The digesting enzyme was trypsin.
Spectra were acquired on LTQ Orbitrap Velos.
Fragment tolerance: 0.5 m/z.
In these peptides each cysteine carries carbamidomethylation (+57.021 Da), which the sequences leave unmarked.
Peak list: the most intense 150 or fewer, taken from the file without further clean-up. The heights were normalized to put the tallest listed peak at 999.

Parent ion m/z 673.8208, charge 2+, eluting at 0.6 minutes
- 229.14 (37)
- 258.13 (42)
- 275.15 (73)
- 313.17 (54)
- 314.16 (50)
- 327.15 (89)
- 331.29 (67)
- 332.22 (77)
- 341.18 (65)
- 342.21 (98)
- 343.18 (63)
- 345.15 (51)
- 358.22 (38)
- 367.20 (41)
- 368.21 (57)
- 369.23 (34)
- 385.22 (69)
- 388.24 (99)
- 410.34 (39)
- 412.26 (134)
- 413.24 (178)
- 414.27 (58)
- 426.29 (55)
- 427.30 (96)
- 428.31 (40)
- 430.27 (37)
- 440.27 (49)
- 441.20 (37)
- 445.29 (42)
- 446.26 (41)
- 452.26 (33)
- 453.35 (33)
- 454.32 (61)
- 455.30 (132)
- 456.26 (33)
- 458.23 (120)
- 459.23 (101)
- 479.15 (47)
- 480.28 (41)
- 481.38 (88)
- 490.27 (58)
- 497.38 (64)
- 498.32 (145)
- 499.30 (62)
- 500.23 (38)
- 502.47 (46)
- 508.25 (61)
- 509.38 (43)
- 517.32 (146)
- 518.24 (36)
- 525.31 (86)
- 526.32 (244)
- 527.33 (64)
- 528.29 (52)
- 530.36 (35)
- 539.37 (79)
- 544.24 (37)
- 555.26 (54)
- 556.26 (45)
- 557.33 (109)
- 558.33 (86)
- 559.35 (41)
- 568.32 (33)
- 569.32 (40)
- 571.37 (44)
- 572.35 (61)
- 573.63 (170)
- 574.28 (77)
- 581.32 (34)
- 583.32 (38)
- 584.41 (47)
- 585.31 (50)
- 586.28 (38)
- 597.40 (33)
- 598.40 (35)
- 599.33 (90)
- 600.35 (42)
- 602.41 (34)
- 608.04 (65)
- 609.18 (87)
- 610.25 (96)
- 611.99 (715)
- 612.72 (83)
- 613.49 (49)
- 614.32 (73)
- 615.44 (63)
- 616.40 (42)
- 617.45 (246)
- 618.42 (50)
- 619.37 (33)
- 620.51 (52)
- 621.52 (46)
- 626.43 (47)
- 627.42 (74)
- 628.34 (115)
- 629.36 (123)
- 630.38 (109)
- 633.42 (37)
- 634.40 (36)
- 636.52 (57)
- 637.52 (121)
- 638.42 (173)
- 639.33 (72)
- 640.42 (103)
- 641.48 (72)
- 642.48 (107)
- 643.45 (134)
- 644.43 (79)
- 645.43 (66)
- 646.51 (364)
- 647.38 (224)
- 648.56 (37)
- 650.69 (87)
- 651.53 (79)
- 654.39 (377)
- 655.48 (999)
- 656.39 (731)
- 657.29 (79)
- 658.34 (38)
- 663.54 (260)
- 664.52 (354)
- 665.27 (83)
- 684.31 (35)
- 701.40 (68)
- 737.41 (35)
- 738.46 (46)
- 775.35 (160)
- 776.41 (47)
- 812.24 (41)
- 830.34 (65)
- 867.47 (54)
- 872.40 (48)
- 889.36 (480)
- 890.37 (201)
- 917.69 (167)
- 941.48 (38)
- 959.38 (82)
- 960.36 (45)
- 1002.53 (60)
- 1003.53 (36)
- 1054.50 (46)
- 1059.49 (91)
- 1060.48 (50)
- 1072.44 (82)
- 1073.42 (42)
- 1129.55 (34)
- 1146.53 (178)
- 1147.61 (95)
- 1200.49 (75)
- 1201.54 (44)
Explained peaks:
mz,ion
258.13,y2-NH3
275.15,y2
327.15,b4-H2O
345.15,b4
388.24,y3
440.27,b5-H2O
458.23,b5
517.32,y4
518.24,y4 M+1
555.26,b6-NH3
617.45,y11^2
628.34,y5-H2O
629.36,y5-NH3
646.51,y5
664.52,p-H2O^2
684.31,b7-NH3
775.35,y6
776.41,y6 M+1
830.34,b8
872.40,y7-NH3
889.36,y7
890.37,y7 M+1
959.38,b9
960.36,b9 M+1
1002.53,y8
1003.53,y8 M+1
1054.50,b10-H2O
1059.49,y9
1060.48,y9 M+1
1072.44,b10
1073.42,b10 M+1
1129.55,y10-NH3
1146.53,y10
1147.61,y10 M+1
1200.49,b11
1201.54,b11 M+1
Best hit: [Acetyl]-ASSGLNEEEIQK, 0.75 / another sequence or form, 0.25
Measured neutral mass: 1345.627 Da